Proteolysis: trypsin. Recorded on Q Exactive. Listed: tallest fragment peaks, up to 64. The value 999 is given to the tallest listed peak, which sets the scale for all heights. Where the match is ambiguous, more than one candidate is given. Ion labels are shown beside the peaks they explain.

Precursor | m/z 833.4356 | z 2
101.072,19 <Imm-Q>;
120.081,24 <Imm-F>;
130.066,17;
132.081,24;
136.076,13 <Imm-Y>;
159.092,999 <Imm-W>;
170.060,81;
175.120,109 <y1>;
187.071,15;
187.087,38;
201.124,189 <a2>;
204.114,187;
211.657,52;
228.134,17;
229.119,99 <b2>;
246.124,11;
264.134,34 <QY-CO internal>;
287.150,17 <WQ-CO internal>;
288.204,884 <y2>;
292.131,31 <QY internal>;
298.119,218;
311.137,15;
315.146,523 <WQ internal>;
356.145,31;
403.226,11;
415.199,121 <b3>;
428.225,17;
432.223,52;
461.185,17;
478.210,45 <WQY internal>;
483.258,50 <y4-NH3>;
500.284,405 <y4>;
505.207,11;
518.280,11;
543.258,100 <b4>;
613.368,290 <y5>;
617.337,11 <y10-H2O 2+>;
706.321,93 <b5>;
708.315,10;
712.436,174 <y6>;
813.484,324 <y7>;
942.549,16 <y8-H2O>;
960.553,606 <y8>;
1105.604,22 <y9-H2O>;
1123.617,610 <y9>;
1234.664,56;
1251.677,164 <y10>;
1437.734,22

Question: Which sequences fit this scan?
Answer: DIWQYFTVLPDIR (near certain)

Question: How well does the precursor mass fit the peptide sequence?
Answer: We calculate m/z 833.4354, so the error is +0.2 ppm.

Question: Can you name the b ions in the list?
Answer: b2, b3, b4 and b5.

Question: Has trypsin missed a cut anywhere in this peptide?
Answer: Count: 0.